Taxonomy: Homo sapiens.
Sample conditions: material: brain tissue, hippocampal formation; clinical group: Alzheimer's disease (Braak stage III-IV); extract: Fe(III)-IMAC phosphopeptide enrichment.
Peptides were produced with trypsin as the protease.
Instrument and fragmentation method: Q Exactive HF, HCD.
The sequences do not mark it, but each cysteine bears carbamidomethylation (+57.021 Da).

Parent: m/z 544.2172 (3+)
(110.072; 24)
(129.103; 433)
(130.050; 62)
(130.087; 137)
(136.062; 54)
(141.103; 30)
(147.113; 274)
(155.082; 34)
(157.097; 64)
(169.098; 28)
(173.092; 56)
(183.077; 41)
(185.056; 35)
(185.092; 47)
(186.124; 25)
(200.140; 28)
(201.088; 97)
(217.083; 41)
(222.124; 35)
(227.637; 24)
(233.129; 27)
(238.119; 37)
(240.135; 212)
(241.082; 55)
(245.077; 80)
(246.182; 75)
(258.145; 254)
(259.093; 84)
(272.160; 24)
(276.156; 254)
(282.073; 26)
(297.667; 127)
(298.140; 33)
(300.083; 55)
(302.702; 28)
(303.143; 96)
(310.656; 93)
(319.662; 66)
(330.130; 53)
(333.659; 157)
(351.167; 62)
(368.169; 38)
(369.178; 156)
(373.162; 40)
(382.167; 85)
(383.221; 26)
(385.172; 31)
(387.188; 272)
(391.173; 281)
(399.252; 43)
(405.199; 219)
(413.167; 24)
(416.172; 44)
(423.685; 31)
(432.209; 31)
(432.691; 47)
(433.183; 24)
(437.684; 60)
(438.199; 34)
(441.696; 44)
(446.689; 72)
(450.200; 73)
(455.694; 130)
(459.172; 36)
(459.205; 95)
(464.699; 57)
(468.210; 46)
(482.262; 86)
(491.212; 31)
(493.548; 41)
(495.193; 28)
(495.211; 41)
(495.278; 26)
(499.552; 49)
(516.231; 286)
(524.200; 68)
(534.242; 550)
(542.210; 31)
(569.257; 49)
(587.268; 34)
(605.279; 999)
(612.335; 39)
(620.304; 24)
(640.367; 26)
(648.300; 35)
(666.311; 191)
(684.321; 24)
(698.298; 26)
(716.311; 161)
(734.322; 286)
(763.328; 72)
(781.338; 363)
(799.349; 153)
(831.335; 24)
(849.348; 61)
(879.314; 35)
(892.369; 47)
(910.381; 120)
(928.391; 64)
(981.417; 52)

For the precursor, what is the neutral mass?
Result 1629.630 Da; calc: (m/z − 1.00728) × 3.

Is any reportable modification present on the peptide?
Modified: yes (phosphorylation on S5).

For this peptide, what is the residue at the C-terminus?
K, that is, lysine.

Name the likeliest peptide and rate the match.
EKEIS[+79.9663]DDEAEEEK
Estimated confidence: firm, 99%

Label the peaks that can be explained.
y1-H2O at 129.103, y1-NH3 at 130.087, y1 at 147.113, int(EA-CO) at 173.092, int(EA-H2O) at 183.077, b3-H2O^2+ at 185.092, int(EA) at 201.088, int(DE-CO) at 217.083, b2-H2O at 240.135, int(EE-H2O) at 241.082, int(DE) at 245.077, b2 at 258.145, int(EE) at 259.093, y2 at 276.156, y5^2+ at 303.143, int(EAE) at 330.130, b3-H2O at 369.178, b3 at 387.188, y3 at 405.199, y7-H2O^2+ at 416.172, int(EAEE) at 459.172, b8-H3PO4^2+ at 464.699, b4-H2O at 482.262, y4-H2O at 516.231, y4 at 534.242, y5-H2O at 587.268, y5 at 605.279, b6-H3PO4 at 684.321, y6-H2O at 716.311, y6 at 734.322, b7-H3PO4 at 799.349, y7-H2O at 831.335, y7 at 849.348, b7-H2O at 879.314, b8-H3PO4 at 928.391

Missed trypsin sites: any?
1, namely after K2.

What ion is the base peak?
The signal at m/z 605.279 corresponds to y5, namely the last 5 residues (AEEEK), charge 1+.

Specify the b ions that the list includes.
b2 and b3.

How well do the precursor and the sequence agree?
theoretical_mz=544.2171; error=+0.2 ppm.